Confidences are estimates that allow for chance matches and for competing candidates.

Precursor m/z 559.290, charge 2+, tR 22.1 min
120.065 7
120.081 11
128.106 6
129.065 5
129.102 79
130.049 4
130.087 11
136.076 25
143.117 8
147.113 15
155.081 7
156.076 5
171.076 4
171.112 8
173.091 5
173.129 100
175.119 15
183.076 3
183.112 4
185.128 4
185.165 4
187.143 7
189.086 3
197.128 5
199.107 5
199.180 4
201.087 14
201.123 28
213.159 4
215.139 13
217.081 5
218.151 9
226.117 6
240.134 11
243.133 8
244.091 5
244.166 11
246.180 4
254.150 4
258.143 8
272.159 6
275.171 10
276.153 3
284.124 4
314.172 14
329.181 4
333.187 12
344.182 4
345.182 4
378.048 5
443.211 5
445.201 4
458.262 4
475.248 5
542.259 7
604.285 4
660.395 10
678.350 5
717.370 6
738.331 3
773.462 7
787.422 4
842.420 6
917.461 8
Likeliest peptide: TVAELEAEKAG - 0.99
Calculated monoisotopic mass: 1116.5663 Da; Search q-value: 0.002; From protein: NAD(P) transhydrogenase, mitochondrial (Nnt, Q61941); Residues whose order the peaks leave open: T1-V2, A7-E8, K9-G11
Annotated peaks: 173.129 a2, 201.123 b2, 314.172 int AEL, 244.166 a3, 275.171 y3, 917.461 y9, 258.143 y3-NH3, 717.370 y7, 272.159 b3, 129.065 y2-H2O, 475.248 y5, 443.211 int AELE, 254.150 b3-H2O, 604.285 y6, 183.112 b2-H2O, 329.181 int AEK

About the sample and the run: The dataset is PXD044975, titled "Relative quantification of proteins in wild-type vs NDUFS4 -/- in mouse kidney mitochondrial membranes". Taxonomy: Mus musculus. Recorded for this sample: material: kidney mitochondrial membranes; genotype: Ndufs4 knockout (-/-); health: Leigh syndrome model; time: age 4-5 weeks. Peptides were generated by digestion with trypsin. Acquired on Q Exactive HF with HCD.